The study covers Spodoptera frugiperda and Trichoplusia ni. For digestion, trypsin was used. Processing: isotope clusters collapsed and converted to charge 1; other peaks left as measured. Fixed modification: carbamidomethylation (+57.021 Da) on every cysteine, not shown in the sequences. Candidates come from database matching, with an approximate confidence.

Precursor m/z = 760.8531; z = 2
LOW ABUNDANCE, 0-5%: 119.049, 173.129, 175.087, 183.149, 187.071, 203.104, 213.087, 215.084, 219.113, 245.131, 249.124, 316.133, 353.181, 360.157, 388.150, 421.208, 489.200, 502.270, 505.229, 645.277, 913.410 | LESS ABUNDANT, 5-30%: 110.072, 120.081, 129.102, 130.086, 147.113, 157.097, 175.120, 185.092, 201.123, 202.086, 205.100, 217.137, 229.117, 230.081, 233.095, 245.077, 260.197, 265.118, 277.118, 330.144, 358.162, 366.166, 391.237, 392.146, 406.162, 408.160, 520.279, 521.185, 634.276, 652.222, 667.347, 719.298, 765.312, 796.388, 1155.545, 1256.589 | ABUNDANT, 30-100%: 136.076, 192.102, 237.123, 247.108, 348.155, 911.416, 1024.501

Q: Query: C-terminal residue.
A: K, that is, lysine.

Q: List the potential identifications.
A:
1) YTTMLDEFEMLK (near certain, 99%)

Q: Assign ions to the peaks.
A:
120.081,imm. F
129.102,y1-H2O
130.086,y1-NH3
136.076,imm. Y
147.113,y1
185.092,internal-TT-H2O
201.123,internal-LD-CO
203.104,internal-TT
205.100,internal-TM-CO
215.084,internal-TM-H2O
217.137,internal-ML-CO
229.117,internal-LD
233.095,internal-TM
237.123,a2
245.077,internal-DE
245.131,internal-ML
247.108,b2-H2O
249.124,internal-EF-CO
260.197,y2
265.118,b2
277.118,internal-EF
348.155,b3-H2O
358.162,internal-LDE
360.157,internal-MLD
366.166,b3
388.150,internal-EFE-H2O
391.237,y3
392.146,internal-DEF
406.162,internal-EFE
408.160,internal-FEM
489.200,internal-MLDE
502.270,y4-H2O
505.229,internal-LDEF
520.279,y4
521.185,internal-DEFE
667.347,y5
796.388,y6
911.416,y7
1024.501,y8
1155.545,y9
1256.589,y10